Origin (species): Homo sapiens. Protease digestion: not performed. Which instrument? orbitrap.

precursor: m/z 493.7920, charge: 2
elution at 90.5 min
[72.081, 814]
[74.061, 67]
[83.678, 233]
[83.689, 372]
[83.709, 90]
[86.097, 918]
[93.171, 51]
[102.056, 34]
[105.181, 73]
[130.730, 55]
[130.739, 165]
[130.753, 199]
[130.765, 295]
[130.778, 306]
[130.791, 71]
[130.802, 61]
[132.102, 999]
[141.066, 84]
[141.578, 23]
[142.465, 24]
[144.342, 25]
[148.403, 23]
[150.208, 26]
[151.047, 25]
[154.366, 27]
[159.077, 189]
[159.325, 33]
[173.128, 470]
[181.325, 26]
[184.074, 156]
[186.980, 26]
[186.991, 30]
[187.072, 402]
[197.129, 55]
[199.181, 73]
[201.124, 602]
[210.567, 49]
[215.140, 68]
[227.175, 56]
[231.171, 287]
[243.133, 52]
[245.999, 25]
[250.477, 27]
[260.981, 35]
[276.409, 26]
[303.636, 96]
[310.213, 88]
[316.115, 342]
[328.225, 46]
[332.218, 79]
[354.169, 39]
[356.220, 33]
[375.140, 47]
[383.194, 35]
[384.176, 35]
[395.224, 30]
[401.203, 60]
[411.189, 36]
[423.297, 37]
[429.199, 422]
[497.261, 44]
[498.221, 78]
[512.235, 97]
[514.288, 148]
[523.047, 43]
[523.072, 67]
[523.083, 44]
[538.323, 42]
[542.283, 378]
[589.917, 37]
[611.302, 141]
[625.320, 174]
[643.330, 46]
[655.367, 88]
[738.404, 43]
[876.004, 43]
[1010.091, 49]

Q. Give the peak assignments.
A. 72.081 [V immonium], 74.061 [T immonium], 86.097 [L/I immonium], 102.056 [E immonium], 132.102 [y1], 159.077 [a2], 173.128 [internal TV-CO], 187.072 [b2], 197.129 [internal IT-H2O], 199.181 [internal IL-CO], 201.124 [internal TV], 215.140 [internal IT], 227.175 [internal IL], 231.171 [y2], 243.133 [internal EI], 310.213 [internal LIT-H2O], 316.115 [b3], 328.225 [internal LIT], 332.218 [y3], 356.220 [internal EIL], 401.203 [a4], 411.189 [b4-H2O], 429.199 [b4], 514.288 [a5], 542.283 [b5], 655.367 [b6], 738.404 [b7-H2O]

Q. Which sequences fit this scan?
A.
1. GEEILITVL: confident

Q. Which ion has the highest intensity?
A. Identity of m/z 132.102: y1 - the last residue (L), charge 1+.

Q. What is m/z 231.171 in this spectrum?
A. mz=231.171; ion=y2; description=the last 2 residues (VL), charge 1+